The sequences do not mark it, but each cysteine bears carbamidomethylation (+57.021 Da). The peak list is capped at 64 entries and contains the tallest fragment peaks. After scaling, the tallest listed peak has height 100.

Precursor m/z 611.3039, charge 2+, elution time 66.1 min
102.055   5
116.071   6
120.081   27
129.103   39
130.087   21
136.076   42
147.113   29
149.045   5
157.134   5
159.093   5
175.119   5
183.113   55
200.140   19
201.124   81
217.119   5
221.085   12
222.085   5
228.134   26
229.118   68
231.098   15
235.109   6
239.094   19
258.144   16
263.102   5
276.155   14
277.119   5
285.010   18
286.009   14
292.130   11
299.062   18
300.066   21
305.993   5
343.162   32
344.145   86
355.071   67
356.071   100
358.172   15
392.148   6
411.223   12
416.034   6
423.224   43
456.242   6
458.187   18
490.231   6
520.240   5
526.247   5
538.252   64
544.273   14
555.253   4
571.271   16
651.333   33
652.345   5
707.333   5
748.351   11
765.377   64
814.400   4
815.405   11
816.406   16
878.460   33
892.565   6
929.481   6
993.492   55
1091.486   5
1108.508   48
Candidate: LN(deam)DLNIDFEK (prob. 99%)
Modified residues: deamidation on N2; Elemental formula: C54H84N12O20; Share of listed intensity explained: 62%; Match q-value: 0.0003; From protein: Oxidoreductase (CD630_16230, Q186H7); Protein positions: 66-75; Organism: Clostridioides difficile
Interpreted peaks:
immonium E 102.055
immonium F 120.081
y1-H2O 129.103
y1-NH3 130.087
y1 147.113
int(LN-CO) 200.140
a2 201.124
int(LN) 228.134
b2 229.118
int(DF-CO) 235.109
y2-H2O 258.144
int(DF) 263.102
y2 276.155
int(FE) 277.119
int(DLN) 343.162
b3 344.145
int(DFE) 392.148
y3 423.224
int(DLNI) 456.242
int(N(deam)DLN) 458.187
int(NIDF) 490.231
y4-H2O 520.240
y4 538.252
b5 571.271
y5 651.333
y6-NH3 748.351
y6 765.377
y7 878.460
y8 993.492
y9-NH3 1091.486
y9 1108.508

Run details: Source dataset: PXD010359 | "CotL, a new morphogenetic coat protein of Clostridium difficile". The analysed material came from Clostridioides difficile 630. Protease used: trypsin. Mass spectrometer Q Exactive HF, fragmentation HCD.